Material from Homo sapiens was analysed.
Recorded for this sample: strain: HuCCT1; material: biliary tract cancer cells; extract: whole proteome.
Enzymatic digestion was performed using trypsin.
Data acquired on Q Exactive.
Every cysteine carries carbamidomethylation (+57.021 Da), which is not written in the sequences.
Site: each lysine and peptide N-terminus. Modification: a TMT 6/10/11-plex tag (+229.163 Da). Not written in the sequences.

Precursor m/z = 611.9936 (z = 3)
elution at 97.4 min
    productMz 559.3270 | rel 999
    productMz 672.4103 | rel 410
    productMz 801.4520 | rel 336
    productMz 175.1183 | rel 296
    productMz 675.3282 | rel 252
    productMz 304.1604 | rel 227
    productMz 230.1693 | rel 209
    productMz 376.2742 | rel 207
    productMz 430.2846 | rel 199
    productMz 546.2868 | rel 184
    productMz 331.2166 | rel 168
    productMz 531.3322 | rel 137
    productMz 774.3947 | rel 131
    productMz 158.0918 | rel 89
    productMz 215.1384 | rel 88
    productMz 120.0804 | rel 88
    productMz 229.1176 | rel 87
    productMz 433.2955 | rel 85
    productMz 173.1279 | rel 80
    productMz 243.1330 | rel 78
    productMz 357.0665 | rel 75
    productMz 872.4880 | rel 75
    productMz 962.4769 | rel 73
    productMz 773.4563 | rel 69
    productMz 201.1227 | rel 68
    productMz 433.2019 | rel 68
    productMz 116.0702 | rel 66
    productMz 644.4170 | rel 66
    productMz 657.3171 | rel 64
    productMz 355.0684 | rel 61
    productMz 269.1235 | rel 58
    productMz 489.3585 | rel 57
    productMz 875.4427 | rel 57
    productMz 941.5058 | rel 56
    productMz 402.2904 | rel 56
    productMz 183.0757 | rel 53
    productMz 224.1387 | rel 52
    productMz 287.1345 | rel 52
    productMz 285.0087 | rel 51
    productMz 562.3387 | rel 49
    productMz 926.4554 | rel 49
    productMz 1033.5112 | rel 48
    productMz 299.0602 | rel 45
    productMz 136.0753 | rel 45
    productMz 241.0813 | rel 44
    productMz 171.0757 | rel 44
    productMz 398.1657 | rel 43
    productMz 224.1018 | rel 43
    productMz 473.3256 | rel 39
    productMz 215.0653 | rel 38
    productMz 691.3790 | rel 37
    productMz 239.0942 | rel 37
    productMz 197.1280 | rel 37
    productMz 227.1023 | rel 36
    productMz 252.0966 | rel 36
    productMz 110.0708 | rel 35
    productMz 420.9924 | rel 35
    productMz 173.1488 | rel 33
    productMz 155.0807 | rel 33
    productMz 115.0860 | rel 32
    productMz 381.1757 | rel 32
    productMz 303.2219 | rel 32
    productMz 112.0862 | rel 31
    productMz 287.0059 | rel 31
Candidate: TVQ(deam)IEASTVEIEER
Reliability: 0.99
Elemental formula: C75[13C]4H133N18[15N]O30; Theoretical neutral mass: 1832.9570 Da; Intensity explained: 74%; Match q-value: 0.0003; Protein: Septin-2 (SEPTIN2, Q15019); Residues: 78-91
What each peak is: immonium R-17 at 112.0862 | y1-17 at 158.0918 | int(TV-28) at 173.1279 | y1 at 175.1183 | int(TV) at 201.1227 | int(Q(deam)I-28) at 215.1384 | int(VQ(deam)) at 229.1176 | whole tag at 230.1693 | int(Q(deam)I) at 243.1330 | y2-17 at 287.1345 | a1 at 303.2219 | y2 at 304.1604 | b1 at 331.2166 | a2 at 402.2904 | b2 at 430.2846 | y3 at 433.2019 | a3 at 531.3322 | y4 at 546.2868 | b3 at 559.3270 | a4 at 644.4170 | y5-18 at 657.3171 | b4 at 672.4103 | y5 at 675.3282 | a5 at 773.4563 | y6 at 774.3947 | b5 at 801.4520 | b6 at 872.4880 | y7 at 875.4427 | b7-18 at 941.5058 | y8 at 962.4769 | y9 at 1033.5112